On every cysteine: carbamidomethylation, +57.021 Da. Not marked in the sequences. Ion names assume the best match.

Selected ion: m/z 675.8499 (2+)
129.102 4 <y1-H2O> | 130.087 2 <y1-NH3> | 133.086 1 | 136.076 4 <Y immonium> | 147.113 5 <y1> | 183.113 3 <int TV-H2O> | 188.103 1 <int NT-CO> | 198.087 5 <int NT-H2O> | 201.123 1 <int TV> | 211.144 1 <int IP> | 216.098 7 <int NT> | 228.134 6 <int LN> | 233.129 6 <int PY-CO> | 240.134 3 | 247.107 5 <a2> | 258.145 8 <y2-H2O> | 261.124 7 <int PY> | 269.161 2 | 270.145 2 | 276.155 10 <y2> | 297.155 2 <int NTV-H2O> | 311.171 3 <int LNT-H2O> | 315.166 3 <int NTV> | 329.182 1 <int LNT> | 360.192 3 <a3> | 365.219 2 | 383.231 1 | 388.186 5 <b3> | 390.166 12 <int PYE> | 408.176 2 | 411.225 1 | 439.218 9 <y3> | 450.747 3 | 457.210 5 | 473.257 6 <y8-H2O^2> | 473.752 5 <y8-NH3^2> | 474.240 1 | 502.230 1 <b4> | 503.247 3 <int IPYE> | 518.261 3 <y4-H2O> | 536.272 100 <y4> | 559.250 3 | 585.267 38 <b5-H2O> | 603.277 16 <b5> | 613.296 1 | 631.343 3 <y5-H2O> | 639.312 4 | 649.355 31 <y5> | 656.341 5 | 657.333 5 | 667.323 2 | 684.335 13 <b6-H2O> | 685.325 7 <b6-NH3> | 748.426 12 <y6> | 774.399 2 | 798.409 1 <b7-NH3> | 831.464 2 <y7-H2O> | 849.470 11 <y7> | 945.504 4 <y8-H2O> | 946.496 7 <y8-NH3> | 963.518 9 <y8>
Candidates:
#1 (-17.03)-QYLNTVIPYEK: 0.99
PTMs: cyclisation to pyroglutamate on the N-terminus | Chemical formula: C64H95N13O19 | Monoisotopic mass: 1349.6867 Da | Error: -1.1 ppm | Protein: Fasciculation and elongation protein zeta-1 (FEZ1, Q99689) | Residues: 340-350 | Taxon: Homo sapiens

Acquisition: Sample organism: Homo sapiens. Enzyme: trypsin. Which fragmentation method? HCD.